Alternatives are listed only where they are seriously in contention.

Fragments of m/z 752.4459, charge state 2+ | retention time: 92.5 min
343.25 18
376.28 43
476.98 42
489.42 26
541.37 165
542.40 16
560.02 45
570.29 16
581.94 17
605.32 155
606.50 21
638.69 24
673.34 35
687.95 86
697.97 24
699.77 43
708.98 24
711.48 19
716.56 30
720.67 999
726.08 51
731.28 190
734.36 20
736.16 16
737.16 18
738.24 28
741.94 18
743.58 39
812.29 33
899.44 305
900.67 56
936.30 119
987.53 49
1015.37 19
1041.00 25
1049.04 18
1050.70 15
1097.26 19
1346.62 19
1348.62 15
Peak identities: b1 = 343.25; y1 = 376.28; y2 = 489.42; b3 = 605.32; b3 iso1 = 606.50; y4 = 673.34; precursor-H2O 2+ = 743.58; y6 = 899.44; a7 = 987.53
Candidate sequences:
1. [TMT6plex]-IM[Oxidation]DPEIALK[TMT6plex] [99%]
Calculated monoisotopic mass: 1502.8784 Da; Bond coverage: 5 of 8; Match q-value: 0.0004; From protein: Cleavage stimulation factor subunit 2 tau variant (CSTF2T, Q9H0L4); Position in protein: 181-189; Species: Homo sapiens; Measured neutral mass: 1502.877 Da

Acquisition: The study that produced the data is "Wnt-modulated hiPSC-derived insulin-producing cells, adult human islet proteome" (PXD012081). Taxonomy: Homo sapiens. The sample: run type: fraction series; material: hiPSC-derived pancreatic endocrine cells and adult pancreatic islets (mixed in TMT pool); extract: basic pH reversed-phase peptide fraction. Protease used: trypsin. Acquired on Orbitrap Fusion with CID. Fragments were measured at unit resolution, so match them within 0.5 m/z.